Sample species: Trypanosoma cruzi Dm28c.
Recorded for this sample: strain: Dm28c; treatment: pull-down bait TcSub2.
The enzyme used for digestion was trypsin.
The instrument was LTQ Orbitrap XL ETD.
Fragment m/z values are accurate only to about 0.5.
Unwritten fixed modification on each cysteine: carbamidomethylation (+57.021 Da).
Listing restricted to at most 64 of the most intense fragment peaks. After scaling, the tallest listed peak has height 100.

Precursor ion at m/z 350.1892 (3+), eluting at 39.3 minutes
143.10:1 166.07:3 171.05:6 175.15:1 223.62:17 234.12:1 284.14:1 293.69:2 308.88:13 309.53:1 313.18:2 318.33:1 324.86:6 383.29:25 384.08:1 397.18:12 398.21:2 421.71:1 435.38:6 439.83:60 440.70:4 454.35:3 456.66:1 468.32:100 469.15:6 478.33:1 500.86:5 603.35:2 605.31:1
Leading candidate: LGIGFDDRR
Assignment confidence: uncertain
Other possibilities: LGLGFDDRR (uncertain)
I/L variants: identical fragment masses.
Precursor neutral mass: 1047.546 Da
Peaks accounted for for the first candidate:
m/z 166.07: y2++ +RR
m/z 223.62: y3++ +D
m/z 383.29: y6++ +GFD
m/z 439.83: y7++ +I
m/z 468.32: y8++ +G
m/z 603.35: b6+